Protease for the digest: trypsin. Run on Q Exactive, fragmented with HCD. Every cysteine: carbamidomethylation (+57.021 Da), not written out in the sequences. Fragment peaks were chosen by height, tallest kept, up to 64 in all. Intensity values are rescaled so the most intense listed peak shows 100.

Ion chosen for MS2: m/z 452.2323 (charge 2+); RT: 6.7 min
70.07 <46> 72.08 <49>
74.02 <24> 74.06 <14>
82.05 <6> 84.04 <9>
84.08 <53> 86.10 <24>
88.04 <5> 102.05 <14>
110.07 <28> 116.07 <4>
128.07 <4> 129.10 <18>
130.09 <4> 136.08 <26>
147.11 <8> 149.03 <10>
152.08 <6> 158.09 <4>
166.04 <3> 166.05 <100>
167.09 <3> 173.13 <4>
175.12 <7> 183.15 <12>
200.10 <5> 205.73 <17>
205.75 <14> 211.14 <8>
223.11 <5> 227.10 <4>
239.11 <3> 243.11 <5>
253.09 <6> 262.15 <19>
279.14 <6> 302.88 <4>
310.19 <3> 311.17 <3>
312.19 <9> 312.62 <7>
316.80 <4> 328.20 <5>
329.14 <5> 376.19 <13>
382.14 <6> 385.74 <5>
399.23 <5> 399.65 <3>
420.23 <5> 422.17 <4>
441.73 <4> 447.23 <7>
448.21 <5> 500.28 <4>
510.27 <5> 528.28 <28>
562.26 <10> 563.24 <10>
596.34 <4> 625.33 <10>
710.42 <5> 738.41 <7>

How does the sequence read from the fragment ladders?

Precursor neutral mass is 902.450 Da (m/z 452.2323, charge state 2+).

y series (read from the C-terminus; start 19.018, water plus a proton):
y1 166.05: +147.03 = M(+15.99)
y2 279.14: +113.09 = L/I
y3 376.19: +97.05 = P
Spacing between the final y ion and MH+: 527.27 = residues left unassigned

b ions in order from the N-terminus, measured from a proton (1.007):
b? 328.20: +327.19 = residues left unassigned
b? 399.23: +71.03 = A
b? 528.28: +129.05 = maybe E
b? 625.33: +97.05 = P
b? 738.41: +113.08 = L/I
How far from the last b ion to MH+ minus water? 147.04 = M(+15.99)

That gives [gap 327.19]A[gap 129.05]PLM(ox); these steps do not settle the rest. L = Leu or Ile.

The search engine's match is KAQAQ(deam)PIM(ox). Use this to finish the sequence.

327.19 Da is KAQ, whose residues add up to 327.191.
129.05 Da is Q(deam), whose residues add up to 129.043.
Its calculated mass is 902.453 Da, and the precursor gives 902.450.

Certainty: 0.99
Ions assigned: 70.07 immonium P, 84.04 immonium Q-NH3, 84.08 immonium K-NH3, 86.10 immonium L/I, 102.05 y1-CH4SO, 166.05 y1, 279.14 y2, 310.19 b3-H2O, 311.17 b3-NH3, 312.19 y3-CH4SO, 328.20 b3, 329.14 internal QAQ(deam), 376.19 y3, 399.23 b4, 420.23 parent-CH4SO++, 500.28 a5, 510.27 b5-H2O, 528.28 b5, 625.33 b6, 710.42 a7, 738.41 b7